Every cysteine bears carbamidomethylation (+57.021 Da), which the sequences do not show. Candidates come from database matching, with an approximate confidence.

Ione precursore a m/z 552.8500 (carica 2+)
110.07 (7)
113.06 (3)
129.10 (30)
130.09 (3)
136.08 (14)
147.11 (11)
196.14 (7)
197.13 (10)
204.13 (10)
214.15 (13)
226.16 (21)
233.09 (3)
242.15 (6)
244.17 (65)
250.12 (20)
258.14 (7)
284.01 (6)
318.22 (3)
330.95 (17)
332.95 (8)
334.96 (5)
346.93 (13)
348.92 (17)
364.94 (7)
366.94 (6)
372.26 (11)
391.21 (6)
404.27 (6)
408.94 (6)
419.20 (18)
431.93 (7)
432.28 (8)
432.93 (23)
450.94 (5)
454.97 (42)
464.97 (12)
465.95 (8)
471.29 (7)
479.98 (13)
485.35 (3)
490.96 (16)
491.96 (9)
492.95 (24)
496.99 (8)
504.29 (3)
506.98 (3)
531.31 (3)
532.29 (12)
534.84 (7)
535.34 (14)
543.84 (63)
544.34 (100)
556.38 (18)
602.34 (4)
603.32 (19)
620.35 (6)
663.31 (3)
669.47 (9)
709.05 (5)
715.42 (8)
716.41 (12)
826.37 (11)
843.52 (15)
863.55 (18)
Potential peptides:
1. QLGHLALKPK 0.99
Modified residues: none | Molecular formula: C51H89N15O12 | Precursor mass error: +3.6 ppm | Share of listed intensity explained: 56% | Bond coverage: 7 of 9 | Protein's organism: Homo sapiens
Fragment ions:
y1	147.11
y2	244.17
y3	372.26
y4	485.35
y5	556.38
y6	669.47
y8	863.55
y8(2+)	432.28
b2	242.15
b6	620.35
y1-H2O	129.10
y1-NH3	130.09
y2-H2O	226.16
b4-NH3	419.20
b5-H2O	531.31
b5-NH3	532.29
b6-H2O	602.34
b6-NH3	603.32
b7-H2O	715.42
b7-NH3	716.41
b8-H2O	843.52
b9-NH3(2+)	471.29
a2	214.15
p-H2O(2+)	543.84
p-NH3(2+)	544.34
immonium H	110.07

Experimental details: Species: Homo sapiens. Fragmentation technique: HCD.